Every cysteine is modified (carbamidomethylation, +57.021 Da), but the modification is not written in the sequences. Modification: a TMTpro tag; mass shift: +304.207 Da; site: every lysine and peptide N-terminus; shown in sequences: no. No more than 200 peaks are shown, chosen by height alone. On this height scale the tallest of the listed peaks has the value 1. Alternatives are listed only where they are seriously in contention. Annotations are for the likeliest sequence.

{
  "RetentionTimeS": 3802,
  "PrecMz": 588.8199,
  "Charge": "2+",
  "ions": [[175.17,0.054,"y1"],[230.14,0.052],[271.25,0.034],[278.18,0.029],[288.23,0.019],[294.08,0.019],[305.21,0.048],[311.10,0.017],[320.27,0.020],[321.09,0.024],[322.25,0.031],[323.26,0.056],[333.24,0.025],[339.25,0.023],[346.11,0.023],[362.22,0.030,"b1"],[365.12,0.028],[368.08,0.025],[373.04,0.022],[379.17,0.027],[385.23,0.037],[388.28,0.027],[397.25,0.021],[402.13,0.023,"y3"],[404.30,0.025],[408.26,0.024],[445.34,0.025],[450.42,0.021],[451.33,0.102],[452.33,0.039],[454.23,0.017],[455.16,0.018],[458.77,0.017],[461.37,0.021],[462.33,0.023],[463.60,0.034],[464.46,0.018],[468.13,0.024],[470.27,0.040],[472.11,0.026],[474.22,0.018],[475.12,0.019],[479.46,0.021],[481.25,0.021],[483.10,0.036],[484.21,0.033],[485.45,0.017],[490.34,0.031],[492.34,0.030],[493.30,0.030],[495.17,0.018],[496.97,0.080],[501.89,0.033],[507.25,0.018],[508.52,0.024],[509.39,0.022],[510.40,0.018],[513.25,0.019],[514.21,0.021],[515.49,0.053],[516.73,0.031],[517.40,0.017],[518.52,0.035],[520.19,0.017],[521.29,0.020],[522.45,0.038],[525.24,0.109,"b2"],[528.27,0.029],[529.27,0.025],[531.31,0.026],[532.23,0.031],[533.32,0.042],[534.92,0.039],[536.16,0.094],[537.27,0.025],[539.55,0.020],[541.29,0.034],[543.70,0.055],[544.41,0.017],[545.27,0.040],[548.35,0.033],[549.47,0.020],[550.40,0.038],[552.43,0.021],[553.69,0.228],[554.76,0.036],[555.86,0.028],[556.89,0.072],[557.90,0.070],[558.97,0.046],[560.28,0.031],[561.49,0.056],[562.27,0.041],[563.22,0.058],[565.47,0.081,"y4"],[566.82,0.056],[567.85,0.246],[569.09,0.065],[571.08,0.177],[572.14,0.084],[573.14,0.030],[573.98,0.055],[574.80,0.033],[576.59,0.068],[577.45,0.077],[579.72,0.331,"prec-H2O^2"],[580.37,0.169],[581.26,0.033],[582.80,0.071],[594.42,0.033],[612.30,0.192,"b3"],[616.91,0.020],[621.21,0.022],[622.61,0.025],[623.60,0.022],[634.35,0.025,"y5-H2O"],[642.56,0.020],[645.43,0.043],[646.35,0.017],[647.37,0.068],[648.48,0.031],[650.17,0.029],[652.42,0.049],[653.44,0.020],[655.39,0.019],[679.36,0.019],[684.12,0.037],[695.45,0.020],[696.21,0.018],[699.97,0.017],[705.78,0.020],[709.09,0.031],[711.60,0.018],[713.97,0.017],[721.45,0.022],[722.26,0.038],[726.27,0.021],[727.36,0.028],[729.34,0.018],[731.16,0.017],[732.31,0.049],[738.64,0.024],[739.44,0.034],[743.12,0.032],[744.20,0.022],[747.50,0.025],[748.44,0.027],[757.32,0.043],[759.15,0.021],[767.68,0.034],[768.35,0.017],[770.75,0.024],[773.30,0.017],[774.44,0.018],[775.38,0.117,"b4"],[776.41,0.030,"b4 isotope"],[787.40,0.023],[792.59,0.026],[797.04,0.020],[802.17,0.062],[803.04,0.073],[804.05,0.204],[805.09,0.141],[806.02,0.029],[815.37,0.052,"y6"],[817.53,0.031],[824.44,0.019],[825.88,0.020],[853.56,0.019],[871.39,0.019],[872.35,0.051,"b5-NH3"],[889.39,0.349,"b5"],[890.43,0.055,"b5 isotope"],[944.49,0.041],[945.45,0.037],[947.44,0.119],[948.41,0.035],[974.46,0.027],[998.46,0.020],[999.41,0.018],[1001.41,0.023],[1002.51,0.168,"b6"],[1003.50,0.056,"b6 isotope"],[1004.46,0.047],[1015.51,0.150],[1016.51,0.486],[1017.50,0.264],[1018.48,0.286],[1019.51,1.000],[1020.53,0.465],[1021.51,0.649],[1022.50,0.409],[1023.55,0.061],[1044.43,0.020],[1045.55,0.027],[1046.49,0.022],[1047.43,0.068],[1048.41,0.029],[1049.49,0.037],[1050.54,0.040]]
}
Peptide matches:
#1 GYSYNIR, 99%
Formula: C47[13C]7H82N12[15N]2O15; Monoisotopic mass: 1175.6260 Da; Precursor mass error: -0.6 ppm; Share of listed intensity explained: 14%; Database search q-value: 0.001; From protein: DNA primase large subunit (PRIM2, P49643); Organism: Homo sapiens; Measured neutral mass: 1175.625 Da; Order not fixed by the main ion series: none

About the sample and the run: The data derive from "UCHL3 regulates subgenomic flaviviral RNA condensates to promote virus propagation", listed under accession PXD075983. Origin (species): Homo sapiens. Sample conditions: strain: HEK293; material: streptavidin pulldown of cell lysate; extract: biotinylated proteins (BASU proximity labelling, streptavidin enrichment); mixed conditions: ZIKV sfRNA-BoxB or control RNA motif, Zika virus or mock infection. Protease for the digest: trypsin. Spectra were acquired by CID fragmentation; the instrument was Q Exactive HF. Expect fragment mass errors of up to 0.5 m/z.